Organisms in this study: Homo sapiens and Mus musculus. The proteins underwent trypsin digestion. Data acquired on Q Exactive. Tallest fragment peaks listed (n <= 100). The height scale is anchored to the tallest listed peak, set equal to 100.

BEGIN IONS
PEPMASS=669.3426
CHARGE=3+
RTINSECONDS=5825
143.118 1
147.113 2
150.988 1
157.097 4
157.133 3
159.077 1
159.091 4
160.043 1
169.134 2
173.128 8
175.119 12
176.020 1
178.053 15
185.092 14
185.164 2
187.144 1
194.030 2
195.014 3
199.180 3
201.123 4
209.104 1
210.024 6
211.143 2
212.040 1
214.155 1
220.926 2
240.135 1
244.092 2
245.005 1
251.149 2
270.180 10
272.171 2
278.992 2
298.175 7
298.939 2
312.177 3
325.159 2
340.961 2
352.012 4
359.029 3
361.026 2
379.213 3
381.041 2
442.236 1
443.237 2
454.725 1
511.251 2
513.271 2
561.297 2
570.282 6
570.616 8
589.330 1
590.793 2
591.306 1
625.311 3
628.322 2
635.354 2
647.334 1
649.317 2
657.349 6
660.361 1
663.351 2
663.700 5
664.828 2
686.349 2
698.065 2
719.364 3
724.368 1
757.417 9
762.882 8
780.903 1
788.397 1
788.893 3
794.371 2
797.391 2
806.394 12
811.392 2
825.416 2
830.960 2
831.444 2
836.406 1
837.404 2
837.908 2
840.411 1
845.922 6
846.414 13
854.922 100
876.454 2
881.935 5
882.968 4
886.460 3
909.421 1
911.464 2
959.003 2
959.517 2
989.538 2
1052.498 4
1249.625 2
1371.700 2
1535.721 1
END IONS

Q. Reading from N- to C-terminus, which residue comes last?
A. R, arginine.

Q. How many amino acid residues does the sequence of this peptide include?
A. Residue count: 18.

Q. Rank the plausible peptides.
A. [+42.0106]-AAIPSSGSLVATHDYYRR
Match probability: 0.99

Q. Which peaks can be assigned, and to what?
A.
157.097,a2
173.128,SL-CO internal
175.119,y1
185.092,b2
201.123,SL internal
211.143,IP internal
270.180,a3
298.175,b3
570.282,y15^3
570.616,y15^3 isotope
590.793,y9^2
647.334,y10^2
657.349,y4
719.364,y12^2
762.882,y13^2
797.391,y14-H2O^2
806.394,y14^2
845.922,y15-H2O^2
846.414,y15-NH3^2
854.922,y15^2
909.421,y6
911.464,y16^2